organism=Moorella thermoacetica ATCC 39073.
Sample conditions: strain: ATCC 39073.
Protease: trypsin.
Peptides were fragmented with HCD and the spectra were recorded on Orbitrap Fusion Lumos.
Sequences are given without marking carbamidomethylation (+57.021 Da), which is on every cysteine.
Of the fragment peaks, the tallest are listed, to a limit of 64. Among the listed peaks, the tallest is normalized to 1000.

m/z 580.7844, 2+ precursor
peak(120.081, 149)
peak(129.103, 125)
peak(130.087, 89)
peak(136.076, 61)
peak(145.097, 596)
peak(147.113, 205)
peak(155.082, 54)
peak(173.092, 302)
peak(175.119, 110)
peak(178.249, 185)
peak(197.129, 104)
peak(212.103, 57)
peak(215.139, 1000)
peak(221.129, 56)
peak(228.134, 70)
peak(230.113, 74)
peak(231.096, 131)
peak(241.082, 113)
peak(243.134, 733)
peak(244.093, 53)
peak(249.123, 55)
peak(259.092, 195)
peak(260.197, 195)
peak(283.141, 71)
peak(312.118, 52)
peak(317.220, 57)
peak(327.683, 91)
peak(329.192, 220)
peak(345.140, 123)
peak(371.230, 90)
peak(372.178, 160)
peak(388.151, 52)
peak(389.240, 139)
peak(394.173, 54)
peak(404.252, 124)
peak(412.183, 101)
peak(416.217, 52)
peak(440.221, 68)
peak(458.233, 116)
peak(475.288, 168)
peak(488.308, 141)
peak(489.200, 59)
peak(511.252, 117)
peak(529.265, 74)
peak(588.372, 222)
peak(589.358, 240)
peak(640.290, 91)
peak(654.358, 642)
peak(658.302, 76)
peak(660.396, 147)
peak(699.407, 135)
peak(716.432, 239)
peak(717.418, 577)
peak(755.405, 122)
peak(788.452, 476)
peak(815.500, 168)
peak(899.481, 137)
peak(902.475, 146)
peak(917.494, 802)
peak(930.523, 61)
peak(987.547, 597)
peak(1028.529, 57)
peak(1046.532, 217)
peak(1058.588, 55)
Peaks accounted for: y(1) +R (175.12) | y(3) +PG (329.19) | y(4) +E (458.23) | y(6) +PV (654.36) | y(6)^2+ (327.68) | y(7) +T (755.41) | y(8) +F (902.48) | b(2) +EE (259.09) | y(4)-H2O (440.22) | b(2)-H2O (241.08) | b(3)-H2O (388.15) | b(4)-H2O (489.20) | a(2) (231.10) | imm(F) (120.08)
Candidates:
#1 EEFTPVEPGR (confidence 0.99)
Mods: none
Chemical formula: C51H77N13O18
Explained intensity: 18%
Backbone bonds with an ion: 6 of 9
Likely interfering peptide: TAGDVQLASGLK, 2+, precursor 580.32. Ions: y(1) (147.11) | b(2) (173.09) | b(3) (230.11) | y(2) (260.20) | y(3) (317.22) | b(4) (345.14) | y(4) (404.25) | y(5) (475.29) | y(6) (588.37) | y(7) (716.43) | y(8) (815.50) | y(9) (930.52) | y(10) (987.55) | y(11) (1058.59)